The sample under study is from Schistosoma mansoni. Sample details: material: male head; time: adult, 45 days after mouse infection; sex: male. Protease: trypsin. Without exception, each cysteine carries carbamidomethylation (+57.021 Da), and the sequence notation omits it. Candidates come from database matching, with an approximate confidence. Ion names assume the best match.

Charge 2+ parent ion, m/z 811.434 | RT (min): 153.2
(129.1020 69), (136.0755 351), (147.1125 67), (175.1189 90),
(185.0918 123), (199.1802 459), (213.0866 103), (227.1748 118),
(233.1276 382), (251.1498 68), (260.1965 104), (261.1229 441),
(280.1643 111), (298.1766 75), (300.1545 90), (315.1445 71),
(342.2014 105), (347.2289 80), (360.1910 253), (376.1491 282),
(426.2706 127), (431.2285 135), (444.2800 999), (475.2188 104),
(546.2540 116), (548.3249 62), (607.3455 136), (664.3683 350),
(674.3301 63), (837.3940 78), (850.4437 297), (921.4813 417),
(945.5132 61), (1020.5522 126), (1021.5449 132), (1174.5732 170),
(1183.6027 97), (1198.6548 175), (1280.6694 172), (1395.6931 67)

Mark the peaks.
ion	m/z
y1 +K	147.1125
y2 +L	260.1965
y3 +S	347.2289
y4 +P	444.2800
y5 +Y	607.3455
y6 +G	664.3683
y7 +W	850.4437
y8 +A	921.4813
y9 +V	1020.5522
y10 +Y	1183.6027
y11 +P	1280.6694
y12 +D	1395.6931
b2 +II	227.1748
b3 +D	342.2014
y1-H2O	129.1020
y4-H2O	426.2706
a2	199.1802
internal PS	185.0918
internal DP	213.0866
internal PY-CO	233.1276
internal PY	261.1229
internal PSL-H2O	280.1643
internal PSL	298.1766
internal AWG	315.1445
internal PYV	360.1910
internal DPY	376.1491
internal PYVA	431.2285
internal DPYV	475.2188
internal PYVAWG	674.3301
imm Y	136.0755

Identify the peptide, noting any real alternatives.
IIDPYVAWGYPSLK
Chance of being right: 99%
Runners-up: none